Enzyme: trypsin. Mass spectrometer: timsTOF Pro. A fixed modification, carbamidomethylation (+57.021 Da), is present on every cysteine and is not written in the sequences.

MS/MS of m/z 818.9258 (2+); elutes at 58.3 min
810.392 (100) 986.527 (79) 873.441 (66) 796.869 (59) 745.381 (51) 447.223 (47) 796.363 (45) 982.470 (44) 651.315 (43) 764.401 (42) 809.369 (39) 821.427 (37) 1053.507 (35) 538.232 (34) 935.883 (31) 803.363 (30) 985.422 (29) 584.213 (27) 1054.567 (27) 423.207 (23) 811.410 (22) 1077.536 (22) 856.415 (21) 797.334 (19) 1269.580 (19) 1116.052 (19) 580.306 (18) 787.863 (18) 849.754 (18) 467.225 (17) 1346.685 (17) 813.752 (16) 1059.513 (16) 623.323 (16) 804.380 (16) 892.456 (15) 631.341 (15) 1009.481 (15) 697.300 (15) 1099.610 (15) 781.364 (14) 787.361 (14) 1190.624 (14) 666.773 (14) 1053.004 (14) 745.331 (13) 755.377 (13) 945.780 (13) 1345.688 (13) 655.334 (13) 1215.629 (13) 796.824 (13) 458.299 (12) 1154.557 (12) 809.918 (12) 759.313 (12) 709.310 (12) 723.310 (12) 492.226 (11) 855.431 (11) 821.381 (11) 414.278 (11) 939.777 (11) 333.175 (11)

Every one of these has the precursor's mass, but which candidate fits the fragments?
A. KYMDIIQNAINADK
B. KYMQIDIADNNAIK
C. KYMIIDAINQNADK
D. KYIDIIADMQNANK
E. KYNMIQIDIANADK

A. How many b and y ions does each candidate match? 15 for A, 4 for B, 7 for C, 1 for D and 5 for E.

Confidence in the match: very strong
Matched peaks: 333.175 is y3 +ADK | 447.223 is y4 +N | 631.341 is y6 +AI | 745.381 is y7 +N | 873.441 is y8 +Q | 986.527 is y9 +I | 1099.610 is y10 +I | 1345.688 is y12 +MD | 423.207 is b3 +KYM | 538.232 is b4 +D | 651.315 is b5 +I | 764.401 is b6 +I | 892.456 is b7 +Q | 1077.536 is b9 +NA | 1190.624 is b10 +I | 855.431 is y8-H2O | 856.415 is y8-NH3 | 1059.513 is b9-H2O | 623.323 is a5 | 809.918 is p-H2O²⁺ | 1346.685 is y12 13C